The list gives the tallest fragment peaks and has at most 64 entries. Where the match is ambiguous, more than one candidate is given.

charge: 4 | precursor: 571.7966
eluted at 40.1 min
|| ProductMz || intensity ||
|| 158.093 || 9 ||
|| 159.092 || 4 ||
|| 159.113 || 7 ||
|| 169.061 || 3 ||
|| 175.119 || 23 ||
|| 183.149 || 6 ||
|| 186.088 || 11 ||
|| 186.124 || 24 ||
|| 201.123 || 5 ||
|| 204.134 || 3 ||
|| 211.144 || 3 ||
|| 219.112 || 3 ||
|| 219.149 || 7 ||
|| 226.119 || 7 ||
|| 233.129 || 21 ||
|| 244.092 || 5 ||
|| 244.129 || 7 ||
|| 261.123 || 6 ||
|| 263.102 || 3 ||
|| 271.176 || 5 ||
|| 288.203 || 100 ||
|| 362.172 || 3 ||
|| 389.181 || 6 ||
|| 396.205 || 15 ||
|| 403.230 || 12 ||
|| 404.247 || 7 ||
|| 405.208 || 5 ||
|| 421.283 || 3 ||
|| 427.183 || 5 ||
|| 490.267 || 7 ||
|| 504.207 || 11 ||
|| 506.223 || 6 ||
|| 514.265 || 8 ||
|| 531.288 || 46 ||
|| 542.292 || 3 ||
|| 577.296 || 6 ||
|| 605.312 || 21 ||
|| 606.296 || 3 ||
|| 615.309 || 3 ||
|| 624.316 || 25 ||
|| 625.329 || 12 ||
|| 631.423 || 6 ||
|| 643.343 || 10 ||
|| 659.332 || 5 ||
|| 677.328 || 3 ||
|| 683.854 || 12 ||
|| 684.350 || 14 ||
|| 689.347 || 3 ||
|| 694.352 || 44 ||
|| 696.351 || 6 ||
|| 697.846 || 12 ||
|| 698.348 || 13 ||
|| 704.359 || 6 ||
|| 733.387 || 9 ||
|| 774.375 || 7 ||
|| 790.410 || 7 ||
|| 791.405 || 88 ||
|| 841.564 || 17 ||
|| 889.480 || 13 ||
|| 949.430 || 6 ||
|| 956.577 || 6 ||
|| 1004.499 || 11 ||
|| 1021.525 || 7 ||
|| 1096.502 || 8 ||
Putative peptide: (cam)-KINETFVDKDFVPYQDIR
Chance of being right: 0.75
Alternative assignments: K(cam)INETFVDKDFVPYQDIR (prob. 0.15)
Source protein: Peptidyl-prolyl cis-trans isomerase-like 4 (PPIL4, Q8WUA2); Taxon: Homo sapiens; Observed mass: 2283.157 Da
Explained peaks (best match):
175.119	y1
288.203	y2
403.230	y3
531.288	y4
694.352	y5
791.405	y6
396.205	y6²⁺
698.348	y11²⁺
186.124	b1
542.292	b4
643.343	b5
790.410	b6
889.480	b7
1004.499	b8
624.316	b10²⁺
697.846	b11²⁺
158.093	y1-NH3
271.176	y2-NH3
514.265	y4-NH3
677.328	y5-NH3
774.375	y6-NH3
625.329	b5-H2O
615.309	b10-H2O²⁺
233.129	int. PY-CO
244.092	int. NE
244.129	int. DK
261.123	int. PY
263.102	int. DF
362.172	int. FVD
389.181	int. PYQ
490.267	int. FVDK
504.207	int. PYQD
506.223	int. DKDF

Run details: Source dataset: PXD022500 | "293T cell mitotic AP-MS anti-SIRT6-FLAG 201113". The sample comes from Homo sapiens. The sample: strain: HEK293T; material: cells; treatment: paclitaxel (mitotic arrest); time: mitosis; medium: DMEM with 10% fetal bovine serum; extract: anti-FLAG immunoprecipitation, in-gel digest. Proteins were proteolysed with trypsin. Spectra were recorded on Q Exactive HF using HCD fragmentation.